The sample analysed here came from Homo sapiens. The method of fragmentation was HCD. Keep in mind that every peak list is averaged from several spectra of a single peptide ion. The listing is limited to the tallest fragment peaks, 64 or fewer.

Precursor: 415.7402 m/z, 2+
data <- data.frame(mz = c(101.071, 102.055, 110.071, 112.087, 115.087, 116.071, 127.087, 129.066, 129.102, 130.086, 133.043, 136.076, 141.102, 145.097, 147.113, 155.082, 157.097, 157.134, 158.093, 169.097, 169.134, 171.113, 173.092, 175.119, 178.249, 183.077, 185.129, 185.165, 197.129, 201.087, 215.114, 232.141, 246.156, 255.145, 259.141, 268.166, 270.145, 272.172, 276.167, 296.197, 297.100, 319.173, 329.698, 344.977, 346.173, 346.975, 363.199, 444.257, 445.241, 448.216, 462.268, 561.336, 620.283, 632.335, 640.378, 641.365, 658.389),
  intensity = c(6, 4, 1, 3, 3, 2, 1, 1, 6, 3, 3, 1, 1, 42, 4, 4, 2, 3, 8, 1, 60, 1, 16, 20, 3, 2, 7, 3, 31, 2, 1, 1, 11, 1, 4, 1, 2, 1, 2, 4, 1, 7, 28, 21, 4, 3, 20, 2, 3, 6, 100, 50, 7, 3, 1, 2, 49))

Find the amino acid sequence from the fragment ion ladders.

The 2+ precursor ion, m/z 415.7402, has neutral mass 829.466 Da.

With water plus a proton (19.018) as the starting point, the y ladder from the C-terminus reads:
y1 175.119: +156.101 = R
y2 276.167: +101.048 = T
y3 363.199: +87.032 = S
y4 462.268: +99.069 = V
y5 561.336: +99.068 = V
y6 658.389: +97.053 = P
From the final y ion to the whole peptide (MH+): 172.08 = maybe A + T; order not shown

b ions, from the N-terminus, starting at a proton (1.007):
b2 173.092: +172.085 = maybe A + T; order not shown
b3 270.145: +97.053 = P

Together the steps give {172.085}PVVSTR, with each open stretch written as its mass.

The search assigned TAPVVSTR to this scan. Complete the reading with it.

Gap 172.085 -> TA (172.085)
The peptide's calculated mass is 829.466 Da.

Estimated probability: 0.99
Annotated peaks: 112.087 [immonium R-NH3], 141.102 [AP-CO internal], 145.097 [a2], 155.082 [b2-H2O], 158.093 [y1-NH3], 169.097 [AP internal], 169.134 [PV-CO internal], 173.092 [b2], 175.119 [y1], 197.129 [PV internal], 259.141 [y2-NH3], 268.166 [APV internal], 270.145 [b3], 276.167 [y2], 296.197 [PVV internal], 329.698 [y6^2], 346.173 [y3-NH3], 363.199 [y3], 444.257 [y4-H2O], 445.241 [y4-NH3], 462.268 [y4], 561.336 [y5], 640.378 [y6-H2O], 641.365 [y6-NH3], 658.389 [y6]